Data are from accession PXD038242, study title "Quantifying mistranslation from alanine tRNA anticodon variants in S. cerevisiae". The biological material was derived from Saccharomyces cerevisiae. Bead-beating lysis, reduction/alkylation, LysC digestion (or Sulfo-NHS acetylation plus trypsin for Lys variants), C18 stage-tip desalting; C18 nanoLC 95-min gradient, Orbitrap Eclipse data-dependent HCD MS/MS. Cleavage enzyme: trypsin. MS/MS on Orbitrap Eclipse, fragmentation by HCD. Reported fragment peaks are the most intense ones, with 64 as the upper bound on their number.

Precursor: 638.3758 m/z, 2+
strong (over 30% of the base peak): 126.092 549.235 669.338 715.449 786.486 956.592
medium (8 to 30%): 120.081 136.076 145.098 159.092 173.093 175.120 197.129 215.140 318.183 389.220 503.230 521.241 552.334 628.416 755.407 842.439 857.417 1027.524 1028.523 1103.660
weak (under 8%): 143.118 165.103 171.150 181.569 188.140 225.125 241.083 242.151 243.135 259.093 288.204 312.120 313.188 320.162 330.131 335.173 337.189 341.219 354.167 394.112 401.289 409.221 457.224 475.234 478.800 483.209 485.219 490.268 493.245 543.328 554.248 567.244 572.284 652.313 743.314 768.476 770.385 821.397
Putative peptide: TAFK(+42.01)ASGK(+42.01)LLR - good, 90%
Molecular formula: C58H98N16O16; Mass error: +1.9 ppm; Bond coverage: 8 of 10; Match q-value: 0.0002; Organism: Saccharomyces cerevisiae; Precursor neutral mass: 1274.737 Da
Fragment ions: 120.081 is imm(F); 126.092 is imm(K(ac)-NH3); 143.118 is imm(K(ac)); 145.098 is a2; 173.093 is b2; 175.120 is y1; 242.151 is int. K(+42.01)A; 288.204 is y2; 318.183 is int. FK(+42.01); 320.162 is b3; 341.219 is int. GK(+42.01)L; 389.220 is int. AFK(+42.01); 401.289 is y3; 478.800 is y8++; 490.268 is b4; 543.328 is y9-H2O++; 552.334 is y9++; 628.416 is y5; 715.449 is y6; 768.476 is y7-H2O; 786.486 is y7; 956.592 is y8; 1103.660 is y9